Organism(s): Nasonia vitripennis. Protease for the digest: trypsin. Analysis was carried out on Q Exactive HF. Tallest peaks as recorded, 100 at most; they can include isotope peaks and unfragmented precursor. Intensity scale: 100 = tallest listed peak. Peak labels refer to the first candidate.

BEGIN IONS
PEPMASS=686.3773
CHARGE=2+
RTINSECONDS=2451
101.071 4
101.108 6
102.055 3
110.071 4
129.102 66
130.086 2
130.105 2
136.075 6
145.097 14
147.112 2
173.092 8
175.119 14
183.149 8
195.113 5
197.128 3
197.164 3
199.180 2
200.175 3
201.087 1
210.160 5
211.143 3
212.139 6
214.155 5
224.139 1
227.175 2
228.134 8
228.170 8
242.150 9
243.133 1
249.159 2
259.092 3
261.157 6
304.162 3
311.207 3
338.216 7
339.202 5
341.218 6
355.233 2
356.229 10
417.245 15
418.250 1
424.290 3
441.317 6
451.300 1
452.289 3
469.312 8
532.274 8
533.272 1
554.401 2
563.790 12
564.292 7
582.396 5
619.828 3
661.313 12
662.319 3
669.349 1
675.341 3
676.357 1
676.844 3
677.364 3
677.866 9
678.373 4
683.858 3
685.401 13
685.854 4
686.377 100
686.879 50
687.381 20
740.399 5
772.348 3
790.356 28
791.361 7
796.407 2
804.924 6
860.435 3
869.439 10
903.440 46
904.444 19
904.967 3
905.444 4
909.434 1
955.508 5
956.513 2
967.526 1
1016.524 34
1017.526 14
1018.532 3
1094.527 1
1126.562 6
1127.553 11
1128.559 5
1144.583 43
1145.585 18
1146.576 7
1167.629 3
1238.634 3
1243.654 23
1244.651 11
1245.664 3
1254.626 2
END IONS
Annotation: 175.119 (y1+), 304.162 (y2+), 417.245 (y3+), 532.274 (y4+), 661.313 (y5+), 790.356 (y6+), 903.440 (y7+), 1016.524 (y8+), 1144.583 (y9+), 1243.654 (y10+), 228.170 (b2+), 356.229 (b3+), 469.312 (b4+), 582.396 (b5+), 955.508 (b8+), 772.348 (y6-H2O+), 1126.562 (y9-H2O+), 1127.553 (y9-NH3+), 563.790 (y9-H2O++), 210.160 (b2-H2O+), 211.143 (b2-NH3+), 338.216 (b3-H2O+), 339.202 (b3-NH3+), 451.300 (b4-H2O+), 452.289 (b4-NH3+), 101.108 (a1+), 200.175 (a2+), 441.317 (a4+), 554.401 (a5+), 677.866 (precursor-NH3++), 686.377 (precursor++), 199.180 (int II-CO), 214.155 (int QI-CO), 227.175 (int II), 228.134 (int VQ), 242.150 (int QI), 243.133 (int IE), 259.092 (int EE), 341.218 (int VQI), 355.233 (int QII), 101.071 (Q immonium), 102.055 (E immonium), 418.250 (y3+ M+1), 533.272 (y4+ M+1), 564.292 (y9-H2O++ M+1), 662.319 (y5+ M+1), 678.373 (precursor-NH3++ M+1), 686.879 (precursor++ M+1), 687.381 (precursor++ M+2), 791.361 (y6+ M+1), 904.444 (y7+ M+1), 905.444 (y7+ M+2), 956.513 (b8+ M+1), 1017.526 (y8+ M+1), 1018.532 (y8+ M+2), 1128.559 (y9-NH3+ M+1), 1145.585 (y9+ M+1), 1244.651 (y10+ M+1), 1245.664 (y10+ M+2)
Candidate: KVQIIEEDLER
Match confidence: near certain, 99%
Modified residues: none; Molecular formula: C59H102N16O21; Monoisotopic mass: 1370.7405 Da; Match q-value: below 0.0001; Protein match: Tropomyosin-1 (100113505, A0A7M7TD49); Location: 91-101; Taxon: Nasonia vitripennis; Precursor neutral mass: 1370.740 Da; Order taken from the database: none